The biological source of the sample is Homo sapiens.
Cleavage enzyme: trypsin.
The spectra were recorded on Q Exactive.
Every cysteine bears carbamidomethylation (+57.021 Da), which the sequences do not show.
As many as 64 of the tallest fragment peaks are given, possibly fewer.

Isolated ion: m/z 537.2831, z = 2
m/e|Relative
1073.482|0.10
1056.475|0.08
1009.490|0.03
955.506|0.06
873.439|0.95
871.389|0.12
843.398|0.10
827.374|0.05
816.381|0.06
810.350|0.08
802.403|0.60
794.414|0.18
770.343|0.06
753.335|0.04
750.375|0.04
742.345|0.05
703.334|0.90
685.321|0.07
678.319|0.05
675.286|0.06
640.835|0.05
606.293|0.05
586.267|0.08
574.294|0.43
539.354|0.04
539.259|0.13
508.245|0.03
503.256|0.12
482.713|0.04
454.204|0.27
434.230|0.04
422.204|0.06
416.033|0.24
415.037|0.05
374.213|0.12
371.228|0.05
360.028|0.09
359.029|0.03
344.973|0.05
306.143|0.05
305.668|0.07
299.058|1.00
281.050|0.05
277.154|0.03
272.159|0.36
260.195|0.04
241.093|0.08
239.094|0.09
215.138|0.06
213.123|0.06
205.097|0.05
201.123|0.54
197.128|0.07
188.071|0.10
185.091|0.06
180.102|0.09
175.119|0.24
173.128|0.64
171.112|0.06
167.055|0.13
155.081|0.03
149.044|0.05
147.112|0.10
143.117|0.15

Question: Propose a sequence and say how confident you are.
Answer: SLAVEAEAQR
Match confidence: almost certain
Other possibilities: none close

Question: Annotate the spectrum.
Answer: 143.117 internal AV-CO, 171.112 internal AV, 173.128 a2, 175.119 y1, 201.123 b2, 272.159 b3, 371.228 b4, 374.213 y3, 503.256 y4, 574.294 y5, 685.321 y6-H2O, 703.334 y6, 802.403 y7, 873.439 y8

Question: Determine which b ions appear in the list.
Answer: b2, b3 and b4.

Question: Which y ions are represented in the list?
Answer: y1, y3, y4, y5, y6, y7 and y8.